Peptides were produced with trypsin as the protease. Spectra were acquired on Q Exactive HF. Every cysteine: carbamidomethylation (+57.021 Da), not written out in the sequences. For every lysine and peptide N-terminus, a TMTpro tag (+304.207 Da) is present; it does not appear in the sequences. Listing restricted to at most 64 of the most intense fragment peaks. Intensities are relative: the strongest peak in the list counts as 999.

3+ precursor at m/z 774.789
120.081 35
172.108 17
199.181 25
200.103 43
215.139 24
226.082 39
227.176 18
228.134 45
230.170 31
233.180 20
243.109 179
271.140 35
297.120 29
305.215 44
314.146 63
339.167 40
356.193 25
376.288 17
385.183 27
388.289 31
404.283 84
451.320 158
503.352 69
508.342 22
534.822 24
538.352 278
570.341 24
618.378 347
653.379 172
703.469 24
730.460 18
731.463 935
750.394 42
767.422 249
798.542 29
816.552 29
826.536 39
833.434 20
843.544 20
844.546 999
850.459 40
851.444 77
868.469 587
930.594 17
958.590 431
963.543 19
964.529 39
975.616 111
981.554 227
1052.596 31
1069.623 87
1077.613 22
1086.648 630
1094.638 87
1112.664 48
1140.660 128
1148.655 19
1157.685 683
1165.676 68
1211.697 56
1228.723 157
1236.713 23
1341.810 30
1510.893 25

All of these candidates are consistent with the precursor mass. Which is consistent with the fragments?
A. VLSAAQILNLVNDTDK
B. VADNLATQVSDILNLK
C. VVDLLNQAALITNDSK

C, which is VVDLLNQAALITNDSK. The counts of b and y ions that match are 2 for A, 2 for B and 19 for C.

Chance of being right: 99%
Annotated peaks:
172.11  internal-QA-CO
199.18  internal-LL-CO
200.10  internal-QA
215.14  internal-IT
227.18  internal-LL
228.13  internal-LN
243.11  internal-NQ
271.14  internal-QAA
305.22  tag ion
314.15  internal-NQA
356.19  internal-LNQ
376.29  a1
385.18  internal-NQAA
404.28  b1
451.32  y1
503.35  b2
538.35  y2
618.38  b3
653.38  y3
703.47  a4
731.46  b4
750.39  y4-NH3
767.42  y4
816.55  a5
826.54  b5-H2O
844.55  b5
850.46  y5-H2O
851.44  y5-NH3
868.47  y5
930.59  a6
958.59  b6
963.54  y6-H2O
964.53  y6-NH3
981.55  y6
1069.62  b7-NH3
1077.61  y7-NH3
1086.65  b7
1094.64  y7
1140.66  b8-NH3
1148.66  y8-NH3
1157.69  b8
1165.68  y8
1211.70  b9-NH3
1228.72  b9
1236.71  y9
1341.81  b10